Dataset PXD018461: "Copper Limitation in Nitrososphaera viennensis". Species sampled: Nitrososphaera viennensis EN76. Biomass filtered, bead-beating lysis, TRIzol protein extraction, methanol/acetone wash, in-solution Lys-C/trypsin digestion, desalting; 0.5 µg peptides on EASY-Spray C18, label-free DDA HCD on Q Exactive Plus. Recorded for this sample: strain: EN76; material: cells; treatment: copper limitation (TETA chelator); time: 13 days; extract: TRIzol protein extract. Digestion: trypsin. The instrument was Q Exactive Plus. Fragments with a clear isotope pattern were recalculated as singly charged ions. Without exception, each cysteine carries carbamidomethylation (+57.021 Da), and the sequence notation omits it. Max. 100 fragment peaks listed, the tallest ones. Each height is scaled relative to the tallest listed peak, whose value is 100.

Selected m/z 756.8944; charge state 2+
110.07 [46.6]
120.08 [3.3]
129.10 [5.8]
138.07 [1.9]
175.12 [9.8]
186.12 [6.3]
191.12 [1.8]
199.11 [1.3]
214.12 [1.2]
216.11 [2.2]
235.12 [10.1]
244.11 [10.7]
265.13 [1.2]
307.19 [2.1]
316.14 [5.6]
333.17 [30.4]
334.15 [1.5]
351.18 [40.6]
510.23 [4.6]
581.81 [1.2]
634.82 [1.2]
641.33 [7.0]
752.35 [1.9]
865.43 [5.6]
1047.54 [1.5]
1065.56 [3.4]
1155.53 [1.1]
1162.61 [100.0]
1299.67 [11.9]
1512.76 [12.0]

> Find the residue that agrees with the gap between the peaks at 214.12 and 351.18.
The spacing comes out at 137.06. That corresponds to histidine (H), residue mass 137.06.

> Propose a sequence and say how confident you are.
{"NVHPTVIIEGYDR": "99%"}

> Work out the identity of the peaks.
110.07 Imm-H | 175.12 y1 | 186.12 a2 | 199.11 internal PT | 214.12 b2 | 235.12 internal HP | 333.17 b3-H2O | 334.15 b3-NH3 | 351.18 b3 | 510.23 y4 | 581.81 y10++ | 641.33 y11-H2O++ | 752.35 y6 | 865.43 y7 | 1047.54 y9-H2O | 1065.56 y9 | 1162.61 y10 | 1299.67 y11

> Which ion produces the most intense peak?
What appears at m/z 1162.61 is y10, namely the last 10 residues (PTVIIEGYDR), charge 1+.

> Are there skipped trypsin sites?
There are none.

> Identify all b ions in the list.
b2 and b3.